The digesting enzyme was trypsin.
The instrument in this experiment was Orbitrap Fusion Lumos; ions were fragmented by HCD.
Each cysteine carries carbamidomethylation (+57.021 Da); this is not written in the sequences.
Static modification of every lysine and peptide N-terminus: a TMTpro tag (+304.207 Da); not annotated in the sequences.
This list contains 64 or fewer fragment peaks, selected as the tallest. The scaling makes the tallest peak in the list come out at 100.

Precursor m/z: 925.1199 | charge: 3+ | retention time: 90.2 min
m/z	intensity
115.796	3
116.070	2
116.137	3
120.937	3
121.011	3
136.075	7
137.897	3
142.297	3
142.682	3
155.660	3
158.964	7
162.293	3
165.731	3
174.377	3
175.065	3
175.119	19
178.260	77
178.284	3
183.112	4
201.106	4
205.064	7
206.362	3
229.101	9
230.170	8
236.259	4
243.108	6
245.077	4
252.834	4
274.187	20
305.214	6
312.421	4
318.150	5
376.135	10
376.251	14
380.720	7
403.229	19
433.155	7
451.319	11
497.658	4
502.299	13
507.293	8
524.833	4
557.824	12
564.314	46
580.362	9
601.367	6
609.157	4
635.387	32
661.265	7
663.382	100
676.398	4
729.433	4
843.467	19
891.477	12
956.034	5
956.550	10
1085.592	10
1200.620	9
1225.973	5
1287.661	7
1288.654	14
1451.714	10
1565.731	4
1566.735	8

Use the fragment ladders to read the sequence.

Precursor record: m/z 925.1199 | charge 3+ | neutral mass 2772.338 Da.

y ladder, starting at 19.018 for water plus a proton, read from the C-terminus:
y1 175.119: +156.101 = R
y2 274.187: +99.068 = V
y3 403.229: +129.042 = E
y4 502.299: +99.070 = V
y5 601.367: +99.068 = V
y6 729.433: +128.066 = Q
y7 843.467: +114.034 = N
y8 956.550: +113.083 = L/I
y9 1085.592: +129.042 = E
y10 1200.620: +115.028 = D
y11 1287.661: +87.041 = S
Remainder from the last y ion to MH+: 1485.68 = a gap, not read here

The b ladder begins at 1.007 (a proton) and is read from the N-terminus:
b1 376.251: +375.244 = A with the terminal +304.21
b2 507.293: +131.042 = M
b3 564.314: +57.021 = G
b4 663.382: +99.068 = V
b6 891.477: +228.095 = a gap that may be D + L/I, or E + V, or M + P, or N + N (this step gives no order)

Joining the ladders at b 891.477 and y 1287.661: 595.21 = a gap, not read here

Reading, N- to C-terminus: AMGV(228.095 Da)(595.21 Da)SDELNQVVEVR (unresolved stretches are given as masses). I and L are not distinguished.

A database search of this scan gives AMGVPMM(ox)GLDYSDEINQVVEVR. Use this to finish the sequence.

228.095: PM, 228.093 by calculation
595.21: M(ox)GLDY, 595.231 by calculation
Calculated mass 2772.346 Da; observed 2772.338 Da.

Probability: 95%
What each peak is: y1 = 175.119 | y2 = 274.187 | y3 = 403.229 | y4 = 502.299 | y5 = 601.367 | y6 = 729.433 | y7 = 843.467 | y8 = 956.550 | y9 = 1085.592 | y10 = 1200.620 | y11 = 1287.661 | y13 = 1565.731 | b1 = 376.251 | b2 = 507.293 | b3 = 564.314 | b4 = 663.382 | b6 = 891.477 | a4 = 635.387 | int. PM-CO = 201.106 | int. M(ox)G = 205.064 | int. PM = 229.101 | int. NQ = 243.108 | int. DE = 245.077 | int. M(ox)GL = 318.150 | int. PMM(ox) = 376.135 | int. PMM(ox)G = 433.155 | int. PMM(ox)GLD = 661.265 | imm Y = 136.075 | whole tag = 305.214 | y13 13C = 1566.735